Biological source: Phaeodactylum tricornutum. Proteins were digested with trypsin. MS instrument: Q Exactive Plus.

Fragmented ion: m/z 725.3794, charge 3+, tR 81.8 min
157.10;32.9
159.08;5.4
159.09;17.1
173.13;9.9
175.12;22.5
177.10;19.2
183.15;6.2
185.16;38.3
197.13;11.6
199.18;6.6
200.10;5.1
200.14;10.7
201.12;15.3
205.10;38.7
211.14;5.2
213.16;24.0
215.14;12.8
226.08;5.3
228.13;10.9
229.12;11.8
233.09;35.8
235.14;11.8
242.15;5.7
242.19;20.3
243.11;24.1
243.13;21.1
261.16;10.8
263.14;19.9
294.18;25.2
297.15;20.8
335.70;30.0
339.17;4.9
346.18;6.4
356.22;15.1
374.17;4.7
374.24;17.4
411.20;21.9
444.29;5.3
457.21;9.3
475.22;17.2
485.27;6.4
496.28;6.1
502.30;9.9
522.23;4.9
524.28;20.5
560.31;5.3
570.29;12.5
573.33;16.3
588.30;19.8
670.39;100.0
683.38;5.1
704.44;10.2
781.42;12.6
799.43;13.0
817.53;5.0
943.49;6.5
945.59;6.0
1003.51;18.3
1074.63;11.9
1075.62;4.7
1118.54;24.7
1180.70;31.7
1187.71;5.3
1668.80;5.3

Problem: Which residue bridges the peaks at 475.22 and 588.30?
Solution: Gap: 113.08 | Match: leucine or isoleucine (L/I) | Residue mass: 113.08

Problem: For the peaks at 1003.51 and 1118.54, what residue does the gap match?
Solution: A difference of 115.03 is observed; it matches aspartate (D), residue mass 115.03.

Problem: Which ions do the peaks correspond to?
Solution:
m/z 200.10: int AQ
m/z 200.14: int LN-CO
m/z 201.12: int LD-CO
m/z 205.10: a2
m/z 215.14: int LE-CO
m/z 228.13: int LN
m/z 229.12: int LD
m/z 233.09: b2
m/z 242.15: int QL
m/z 242.19: y2-H2O
m/z 243.11: int NQ
m/z 243.13: int LE
m/z 297.15: int PAQ
m/z 335.70: y6 2+
m/z 346.18: b3
m/z 356.22: int LEL
m/z 374.17: int MLE
m/z 374.24: y3
m/z 411.20: int PAQN
m/z 457.21: b4-H2O
m/z 475.22: b4
m/z 485.27: y4-NH3
m/z 502.30: y4
m/z 524.28: int PAQNI
m/z 560.31: a5
m/z 570.29: b5-H2O
m/z 573.33: y5
m/z 588.30: b5
m/z 670.39: y6
m/z 683.38: b6-H2O
m/z 781.42: y7-H2O
m/z 799.43: y7
m/z 943.49: b8
m/z 1003.51: y9
m/z 1118.54: y10

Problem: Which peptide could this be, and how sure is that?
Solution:
- TMLELLNQLDGFEPAQNIK	99%

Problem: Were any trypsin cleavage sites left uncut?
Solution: There are none.

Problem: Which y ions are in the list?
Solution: y3, y4, y5, y6, y7, y9 and y10.

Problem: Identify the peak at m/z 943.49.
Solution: The peak at m/z 943.49 belongs to b8, i.e. the first 8 residues (TMLELLNQ), charge 1+.